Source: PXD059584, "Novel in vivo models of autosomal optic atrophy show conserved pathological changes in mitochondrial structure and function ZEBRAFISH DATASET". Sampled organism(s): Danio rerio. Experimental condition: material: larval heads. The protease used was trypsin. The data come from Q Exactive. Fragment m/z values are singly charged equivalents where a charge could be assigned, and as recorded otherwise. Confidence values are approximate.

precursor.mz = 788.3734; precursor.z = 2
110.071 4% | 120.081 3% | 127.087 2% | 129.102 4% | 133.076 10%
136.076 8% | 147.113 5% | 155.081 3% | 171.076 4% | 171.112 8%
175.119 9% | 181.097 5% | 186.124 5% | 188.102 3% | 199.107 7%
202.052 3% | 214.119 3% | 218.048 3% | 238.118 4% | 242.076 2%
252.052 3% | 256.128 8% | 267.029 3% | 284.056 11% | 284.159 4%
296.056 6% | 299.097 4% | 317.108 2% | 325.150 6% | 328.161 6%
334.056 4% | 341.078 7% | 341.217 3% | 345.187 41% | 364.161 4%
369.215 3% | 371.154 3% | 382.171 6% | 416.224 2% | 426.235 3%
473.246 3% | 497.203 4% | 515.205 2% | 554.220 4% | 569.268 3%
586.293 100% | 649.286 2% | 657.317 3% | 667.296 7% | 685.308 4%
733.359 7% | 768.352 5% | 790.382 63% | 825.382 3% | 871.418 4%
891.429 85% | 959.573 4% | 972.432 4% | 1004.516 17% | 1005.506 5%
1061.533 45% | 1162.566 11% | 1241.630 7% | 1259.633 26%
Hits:
1) GDSGPTGLTGFP(ox)GAP(ox)GR: medium
Measured neutral mass: 1574.732 Da
Fragment annotation: imm F = 120.081 | internal-GP-CO = 127.087 | internal-GP = 155.081 | internal-P(ox)G = 171.076 | internal-GL = 171.112 | y1 = 175.119 | internal-PT-H2O = 181.097 | internal-PT = 199.107 | internal-GPT-H2O = 238.118 | b3-H2O = 242.076 | internal-GPT = 256.128 | b4-H2O = 299.097 | b4 = 317.108 | y3-NH3 = 328.161 | y3 = 345.187 | internal-PTGL = 369.215 | y4 = 416.224 | y5 = 473.246 | b6-H2O = 497.203 | b6 = 515.205 | b7-H2O = 554.220 | y6-NH3 = 569.268 | y6 = 586.293 | a8 = 657.317 | b8-H2O = 667.296 | b8 = 685.308 | y7 = 733.359 | b9-H2O = 768.352 | y8 = 790.382 | y9 = 891.429 | b11-H2O = 972.432 | y10 = 1004.516 | y11 = 1061.533 | y13-H2O = 1241.630 | y13 = 1259.633